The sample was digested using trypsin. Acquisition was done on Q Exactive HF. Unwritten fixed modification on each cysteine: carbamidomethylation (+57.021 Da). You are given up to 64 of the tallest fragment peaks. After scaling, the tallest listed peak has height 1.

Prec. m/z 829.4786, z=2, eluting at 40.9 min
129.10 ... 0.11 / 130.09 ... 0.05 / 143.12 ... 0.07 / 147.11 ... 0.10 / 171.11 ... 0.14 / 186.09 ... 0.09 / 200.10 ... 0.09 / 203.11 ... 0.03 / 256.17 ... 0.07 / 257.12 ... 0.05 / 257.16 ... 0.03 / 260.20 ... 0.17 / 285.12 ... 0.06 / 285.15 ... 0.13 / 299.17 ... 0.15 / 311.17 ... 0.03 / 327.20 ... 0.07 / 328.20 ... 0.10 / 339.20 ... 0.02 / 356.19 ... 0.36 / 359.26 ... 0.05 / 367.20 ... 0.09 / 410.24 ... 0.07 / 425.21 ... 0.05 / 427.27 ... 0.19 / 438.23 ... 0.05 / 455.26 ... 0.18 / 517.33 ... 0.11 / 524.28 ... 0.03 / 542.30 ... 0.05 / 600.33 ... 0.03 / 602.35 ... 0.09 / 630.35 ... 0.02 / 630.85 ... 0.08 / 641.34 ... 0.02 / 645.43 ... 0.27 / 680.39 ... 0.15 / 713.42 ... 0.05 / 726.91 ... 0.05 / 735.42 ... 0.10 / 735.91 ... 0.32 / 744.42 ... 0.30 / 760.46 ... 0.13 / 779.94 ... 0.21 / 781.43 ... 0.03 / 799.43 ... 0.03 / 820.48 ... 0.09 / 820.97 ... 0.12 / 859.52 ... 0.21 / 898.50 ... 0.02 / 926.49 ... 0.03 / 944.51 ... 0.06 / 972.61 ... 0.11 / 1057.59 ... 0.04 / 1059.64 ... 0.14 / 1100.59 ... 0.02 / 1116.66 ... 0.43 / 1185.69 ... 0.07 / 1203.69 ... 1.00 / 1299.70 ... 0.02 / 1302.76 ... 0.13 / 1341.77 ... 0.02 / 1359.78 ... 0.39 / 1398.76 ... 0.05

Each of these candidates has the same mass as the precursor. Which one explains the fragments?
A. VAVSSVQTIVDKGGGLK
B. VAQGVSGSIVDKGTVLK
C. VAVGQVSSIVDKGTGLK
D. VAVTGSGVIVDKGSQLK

B, peptide VAQGVSGSIVDKGTVLK. Counting the matched b and y ions gives 6 for A, 26 for B, 10 for C and 6 for D.

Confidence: 0.99
Fragment annotation: 129.10 is y1-H2O+, 130.09 is y1-NH3+, 143.12 is a2+, 147.11 is y1+, 171.11 is b2+, 186.09 is int QG, 200.10 is int AQ, 257.12 is int AQG, 260.20 is y2+, 285.15 is int QGV, 299.17 is b3+, 328.20 is a4+, 356.19 is b4+, 359.26 is y3+, 427.27 is a5+, 438.23 is b5-NH3+, 455.26 is b5+, 517.33 is y5+, 524.28 is b6-H2O+, 542.30 is b6+, 602.35 is y12++, 641.34 is b14-H2O++, 645.43 is y6+, 680.39 is y14++, 735.42 is y15-H2O++, 735.91 is y15-NH3++, 744.42 is y15++, 760.46 is y7+, 779.94 is y16++, 799.43 is b9+, 820.48 is precursor-H2O++, 820.97 is precursor-H2O++ isotope, 859.52 is y8+, 898.50 is b10+, 972.61 is y9+, 1059.64 is y10+, 1116.66 is y11+, 1185.69 is y12-H2O+, 1203.69 is y12+, 1299.70 is b14+, 1302.76 is y13+, 1341.77 is y14-H2O+, 1359.78 is y14+, 1398.76 is b15+